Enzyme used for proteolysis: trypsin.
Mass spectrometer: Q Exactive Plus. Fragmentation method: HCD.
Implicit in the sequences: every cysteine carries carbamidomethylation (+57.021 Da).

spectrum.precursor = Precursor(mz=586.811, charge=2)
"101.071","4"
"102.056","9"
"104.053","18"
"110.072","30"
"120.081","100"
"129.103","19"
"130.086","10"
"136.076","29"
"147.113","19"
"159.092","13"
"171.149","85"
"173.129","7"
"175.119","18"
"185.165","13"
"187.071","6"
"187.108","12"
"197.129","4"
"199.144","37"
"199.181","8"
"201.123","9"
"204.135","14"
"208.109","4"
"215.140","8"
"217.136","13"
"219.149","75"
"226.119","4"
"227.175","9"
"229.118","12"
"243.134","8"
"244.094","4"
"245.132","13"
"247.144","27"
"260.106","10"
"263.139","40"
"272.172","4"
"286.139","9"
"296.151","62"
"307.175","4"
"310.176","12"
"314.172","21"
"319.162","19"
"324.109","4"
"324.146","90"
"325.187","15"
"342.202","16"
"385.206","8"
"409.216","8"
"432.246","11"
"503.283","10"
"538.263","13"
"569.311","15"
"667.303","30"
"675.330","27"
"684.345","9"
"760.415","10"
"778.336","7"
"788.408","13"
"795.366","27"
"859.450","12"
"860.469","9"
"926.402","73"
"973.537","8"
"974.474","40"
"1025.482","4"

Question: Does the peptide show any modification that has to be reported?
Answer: Yes. Modification entry: deamidation on N7.

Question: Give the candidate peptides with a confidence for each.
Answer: VVDALGN(deam)AIDGK
Match confidence: confident, 98%

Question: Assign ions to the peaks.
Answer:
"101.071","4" ?
"102.056","9" ?
"104.053","18" ?
"110.072","30" ?
"120.081","100" ?
"129.103","19" y1-H2O
"130.086","10" y1-NH3
"136.076","29" ?
"147.113","19" y1
"159.092","13" ?
"171.149","85" a2
"173.129","7" ?
"175.119","18" ?
"185.165","13" ?
"187.071","6" ?
"187.108","12" y2-NH3
"197.129","4" ?
"199.144","37" b2
"199.181","8" ?
"201.123","9" ?
"204.135","14" y2
"208.109","4" ?
"215.140","8" ?
"217.136","13" ?
"219.149","75" ?
"226.119","4" ?
"227.175","9" ?
"229.118","12" ?
"243.134","8" ?
"244.094","4" int GN(deam)A
"245.132","13" ?
"247.144","27" ?
"260.106","10" ?
"263.139","40" ?
"272.172","4" ?
"286.139","9" int VDA
"296.151","62" ?
"307.175","4" ?
"310.176","12" ?
"314.172","21" b3
"319.162","19" y3
"324.109","4" ?
"324.146","90" ?
"325.187","15" ?
"342.202","16" ?
"385.206","8" b4
"409.216","8" ?
"432.246","11" y4
"503.283","10" y5
"538.263","13" ?
"569.311","15" ?
"667.303","30" ?
"675.330","27" y7
"684.345","9" ?
"760.415","10" ?
"778.336","7" ?
"788.408","13" y8
"795.366","27" ?
"859.450","12" y9
"860.469","9" ?
"926.402","73" ?
"973.537","8" ?
"974.474","40" y10
"1025.482","4" ?

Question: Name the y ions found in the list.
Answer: y1, y2, y3, y4, y5, y7, y8, y9 and y10.

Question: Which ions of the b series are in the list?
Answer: b2, b3 and b4.

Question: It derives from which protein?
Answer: ATP synthase F(1) complex subunit alpha, mitochondrial (ATP5F1A, P25705), residues 150 to 161.